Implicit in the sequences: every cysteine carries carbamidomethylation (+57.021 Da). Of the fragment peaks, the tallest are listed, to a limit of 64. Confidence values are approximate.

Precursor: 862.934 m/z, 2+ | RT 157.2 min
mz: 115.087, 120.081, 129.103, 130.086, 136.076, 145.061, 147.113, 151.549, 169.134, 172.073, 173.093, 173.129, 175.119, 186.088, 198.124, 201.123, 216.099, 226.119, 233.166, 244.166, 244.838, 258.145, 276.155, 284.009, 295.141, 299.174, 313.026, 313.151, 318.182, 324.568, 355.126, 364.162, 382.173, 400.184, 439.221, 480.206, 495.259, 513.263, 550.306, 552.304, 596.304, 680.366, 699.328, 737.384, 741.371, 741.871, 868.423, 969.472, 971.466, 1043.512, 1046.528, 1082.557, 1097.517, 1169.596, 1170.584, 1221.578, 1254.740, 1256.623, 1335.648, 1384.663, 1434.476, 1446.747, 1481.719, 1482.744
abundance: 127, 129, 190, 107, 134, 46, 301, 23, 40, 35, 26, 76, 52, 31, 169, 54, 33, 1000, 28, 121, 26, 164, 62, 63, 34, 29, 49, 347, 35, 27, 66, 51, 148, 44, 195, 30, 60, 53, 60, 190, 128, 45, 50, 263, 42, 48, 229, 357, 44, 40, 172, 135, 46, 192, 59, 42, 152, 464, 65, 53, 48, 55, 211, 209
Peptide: (+43.01)-TVPQSSLTMGQLYEK
Confidence: 0.99
Close rivals: n/a
PTMs: carbamylation on the N-terminus
Calculated monoisotopic mass: 1723.8451 Da
Intensity explained: 67%
Cleavages seen: 13 of 14
Annotation: y1 (147.113), y2 (276.155), y3 (439.221), y4 (552.304), y5 (680.366), y6 (737.384), y7 (868.423), y8 (969.472), y9 (1082.557), y10 (1169.596), y11 (1256.623), y13 (1481.719), y13++ (741.371), b1 (145.061), y1-H2O (129.103), y1-NH3 (130.086), y2-H2O (258.145), b2-H2O (226.119), internal SL-CO (173.129), internal GQ (186.088), internal SL (201.123), internal QS (216.099), internal PQS-H2O (295.141), internal GQL (299.174), internal PQS (313.151), internal PQSS (400.184), internal PQSSL (513.263), imm(Y) (136.076), y13++ M+1 (741.871)

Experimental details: Origin (species): Homo sapiens. Conditions of this sample: strain: HEK293T; material: cells; method: Q Exactive, data-dependent MS/MS. Digestion: trypsin. Fragmented by HCD.